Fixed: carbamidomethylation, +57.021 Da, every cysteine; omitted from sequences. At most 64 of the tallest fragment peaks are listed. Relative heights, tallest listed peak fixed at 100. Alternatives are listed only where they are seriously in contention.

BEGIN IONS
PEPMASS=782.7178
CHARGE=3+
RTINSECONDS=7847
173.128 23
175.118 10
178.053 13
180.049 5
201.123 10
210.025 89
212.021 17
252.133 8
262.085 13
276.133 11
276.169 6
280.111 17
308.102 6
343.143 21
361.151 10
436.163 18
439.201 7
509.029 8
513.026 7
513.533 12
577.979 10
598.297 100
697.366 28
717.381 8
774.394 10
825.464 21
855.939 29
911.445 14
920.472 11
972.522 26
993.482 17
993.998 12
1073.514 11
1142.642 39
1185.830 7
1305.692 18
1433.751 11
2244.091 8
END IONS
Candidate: VTCFQYNQYGLFKVPYYR
Chance of being right: 0.99
Theoretical neutral mass: 2345.1303 Da
Explained intensity: 66%
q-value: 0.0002
Precursor neutral mass: 2345.132 Da
Residues whose order the peaks leave open: V1-T2, F4-Q5, G10-L11, P15-Y17
Fragment ions: 175.12 is y(1); 598.30 is y(4); 697.37 is y(5); 825.46 is y(6); 972.52 is y(7); 1142.64 is y(9); 1305.69 is y(10); 1433.75 is y(11); 717.38 is y(11)++; 774.39 is y(12)++; 855.94 is y(13)++; 993.48 is y(15)++; 1073.51 is y(16)++; 201.12 is b(2); 361.15 is b(3); 911.45 is y(14)-NH3++; 343.14 is b(3)-H2O; 173.13 is a(2); 262.09 is int. TC; 276.13 is int. FQ; 276.17 is int. FK; 436.16 is int. CFQ

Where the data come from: Species in the dataset: Leishmania tarentolae and Trypanosoma cruzi cruzi. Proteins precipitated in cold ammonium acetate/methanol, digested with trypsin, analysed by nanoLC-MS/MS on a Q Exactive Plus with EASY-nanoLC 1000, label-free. Enzymatic digestion was performed using trypsin.